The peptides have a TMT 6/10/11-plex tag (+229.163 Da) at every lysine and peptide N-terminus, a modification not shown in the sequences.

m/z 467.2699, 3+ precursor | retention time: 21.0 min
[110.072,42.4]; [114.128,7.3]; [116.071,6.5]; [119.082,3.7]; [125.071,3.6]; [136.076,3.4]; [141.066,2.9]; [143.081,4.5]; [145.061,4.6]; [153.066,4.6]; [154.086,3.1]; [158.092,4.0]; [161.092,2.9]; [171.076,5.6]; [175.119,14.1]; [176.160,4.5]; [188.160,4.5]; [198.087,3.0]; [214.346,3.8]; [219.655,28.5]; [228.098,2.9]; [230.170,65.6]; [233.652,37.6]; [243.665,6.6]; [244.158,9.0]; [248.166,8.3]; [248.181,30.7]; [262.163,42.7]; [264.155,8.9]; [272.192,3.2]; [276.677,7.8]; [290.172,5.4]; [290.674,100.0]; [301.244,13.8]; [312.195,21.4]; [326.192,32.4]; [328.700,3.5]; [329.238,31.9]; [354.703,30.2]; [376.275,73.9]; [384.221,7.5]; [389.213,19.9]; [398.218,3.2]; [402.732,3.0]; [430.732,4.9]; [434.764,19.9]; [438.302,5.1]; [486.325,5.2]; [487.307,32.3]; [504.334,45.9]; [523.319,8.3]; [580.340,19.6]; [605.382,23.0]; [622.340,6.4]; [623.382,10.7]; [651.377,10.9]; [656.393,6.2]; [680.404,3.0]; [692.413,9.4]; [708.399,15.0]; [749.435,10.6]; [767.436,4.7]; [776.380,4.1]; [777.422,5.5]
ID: VHGGAGSTQK (very high)
PTMs: only the fixed ones
Formula: C54[13C]8H104N16[15N]2O18
Share of listed intensity explained: 73%
Bonds covered: 9 of 9
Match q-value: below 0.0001
Taxon: Equus caballus
Stretches of unproven order: none
Fragment matches:
[110.072,42.4] Imm-H; [114.128,7.3] none; [116.071,6.5] none; [119.082,3.7] none; [125.071,3.6] none; [136.076,3.4] none; [141.066,2.9] none; [143.081,4.5] none; [145.061,4.6] internal GS; [153.066,4.6] none; [154.086,3.1] none; [158.092,4.0] none; [161.092,2.9] none; [171.076,5.6] none; [175.119,14.1] none; [176.160,4.5] none; [188.160,4.5] none; [198.087,3.0] none; [214.346,3.8] none; [219.655,28.5] none; [228.098,2.9] none; [230.170,65.6] intact tag; [233.652,37.6] b2(2+); [243.665,6.6] none; [244.158,9.0] y2-NH3(2+); [248.166,8.3] none; [248.181,30.7] none; [262.163,42.7] b3(2+); [264.155,8.9] none; [272.192,3.2] none; [276.677,7.8] none; [290.172,5.4] none; [290.674,100.0] b4(2+); [301.244,13.8] a1; [312.195,21.4] none; [326.192,32.4] b5(2+); [328.700,3.5] none; [329.238,31.9] b1; [354.703,30.2] b6(2+); [376.275,73.9] y1; [384.221,7.5] none; [389.213,19.9] b7-H2O(2+); [398.218,3.2] b7(2+); [402.732,3.0] none; [430.732,4.9] none; [434.764,19.9] none; [438.302,5.1] a2; [486.325,5.2] y2-H2O; [487.307,32.3] y2-NH3; [504.334,45.9] y2; [523.319,8.3] b3; [580.340,19.6] b4; [605.382,23.0] y3; [622.340,6.4] none; [623.382,10.7] a5; [651.377,10.9] b5; [656.393,6.2] none; [680.404,3.0] a6; [692.413,9.4] y4; [708.399,15.0] b6; [749.435,10.6] y5; [767.436,4.7] none; [776.380,4.1] none; [777.422,5.5] b7-H2O

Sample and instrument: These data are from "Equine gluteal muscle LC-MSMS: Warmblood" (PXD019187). Source organism: Equus caballus. The sample: strain: Warmblood; material: gluteus medius muscle; mixed groups: myofibrillar myopathy and control horses in one TMT10 set; extract: RIPA buffer protein extract, tryptic peptides. The digesting enzyme was trypsin. Instrument | Q Exactive HF.